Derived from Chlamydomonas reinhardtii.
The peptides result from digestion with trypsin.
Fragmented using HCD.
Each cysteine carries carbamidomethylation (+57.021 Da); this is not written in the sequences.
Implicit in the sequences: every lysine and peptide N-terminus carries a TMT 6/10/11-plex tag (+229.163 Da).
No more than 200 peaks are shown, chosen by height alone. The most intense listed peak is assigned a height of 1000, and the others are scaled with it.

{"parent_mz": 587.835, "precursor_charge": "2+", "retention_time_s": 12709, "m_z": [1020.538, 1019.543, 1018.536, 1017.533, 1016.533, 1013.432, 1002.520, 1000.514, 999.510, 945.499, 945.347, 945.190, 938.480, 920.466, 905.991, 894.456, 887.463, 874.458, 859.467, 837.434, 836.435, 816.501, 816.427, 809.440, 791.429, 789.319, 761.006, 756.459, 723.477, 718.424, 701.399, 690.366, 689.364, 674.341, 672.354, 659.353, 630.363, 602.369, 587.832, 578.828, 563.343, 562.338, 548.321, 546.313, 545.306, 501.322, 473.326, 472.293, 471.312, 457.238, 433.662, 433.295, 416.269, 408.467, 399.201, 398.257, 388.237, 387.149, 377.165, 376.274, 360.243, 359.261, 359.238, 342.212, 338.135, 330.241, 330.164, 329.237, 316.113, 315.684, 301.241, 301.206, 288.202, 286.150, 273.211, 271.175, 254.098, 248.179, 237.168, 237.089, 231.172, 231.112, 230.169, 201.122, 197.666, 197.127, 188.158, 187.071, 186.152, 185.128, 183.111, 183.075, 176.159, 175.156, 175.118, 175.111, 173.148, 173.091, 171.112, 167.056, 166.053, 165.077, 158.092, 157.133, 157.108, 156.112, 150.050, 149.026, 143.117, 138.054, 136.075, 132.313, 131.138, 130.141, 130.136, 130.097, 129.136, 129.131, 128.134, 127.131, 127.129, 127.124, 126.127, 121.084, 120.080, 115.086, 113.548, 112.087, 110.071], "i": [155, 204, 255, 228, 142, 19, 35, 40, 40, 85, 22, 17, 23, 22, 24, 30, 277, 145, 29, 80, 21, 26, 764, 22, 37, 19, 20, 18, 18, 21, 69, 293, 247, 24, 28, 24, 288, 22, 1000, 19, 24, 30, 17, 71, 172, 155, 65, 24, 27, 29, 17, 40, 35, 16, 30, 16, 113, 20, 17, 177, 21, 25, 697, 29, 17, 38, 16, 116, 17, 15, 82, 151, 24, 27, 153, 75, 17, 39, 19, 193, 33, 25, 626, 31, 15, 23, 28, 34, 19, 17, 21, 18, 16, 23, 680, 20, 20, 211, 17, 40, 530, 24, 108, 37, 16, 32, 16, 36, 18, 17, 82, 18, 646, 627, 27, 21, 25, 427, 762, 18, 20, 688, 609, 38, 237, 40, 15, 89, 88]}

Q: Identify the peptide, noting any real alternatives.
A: ASLEADALR (prob. 99%)

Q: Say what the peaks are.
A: 587.832 prec(2+), 816.427 b6, 128.134 tag reporter, 359.238 y3, 127.124 tag reporter, 175.118 y1, 131.138 tag reporter, 130.141 tag reporter, 230.169 tag ion, 126.127 tag reporter, 129.131 tag reporter, 630.363 b4, 887.463 b7, 545.306 y5, 501.322 b3, 273.211 a1, 301.206 b1, 874.458 y8, 388.237 b2, 158.092 y1-NH3, 112.087 Imm-R-NH3, 271.175 y2-NH3, 546.313 y5 isotope, 701.399 b5, 473.326 a3, 157.133 internal AL-CO, 187.071 internal AD, 231.172 tag ion isotope, 201.122 internal SL, 342.212 y3-NH3, 859.467 a7, 457.238 y4-NH3, 130.136 tag reporter, 129.136 tag reporter, 288.202 y2, 674.341 y6, 602.369 a4, 360.243 y3 isotope, 183.111 internal SL-H2O, 127.129 tag reporter, 387.149 internal EADA, 578.828 prec-H2O(2+), 127.131 tag reporter, 316.113 internal EAD, 185.128 internal AL, 157.108 y1-H2O, 330.164 internal SLE

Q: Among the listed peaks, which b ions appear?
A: b1, b2, b3, b4, b5, b6 and b7.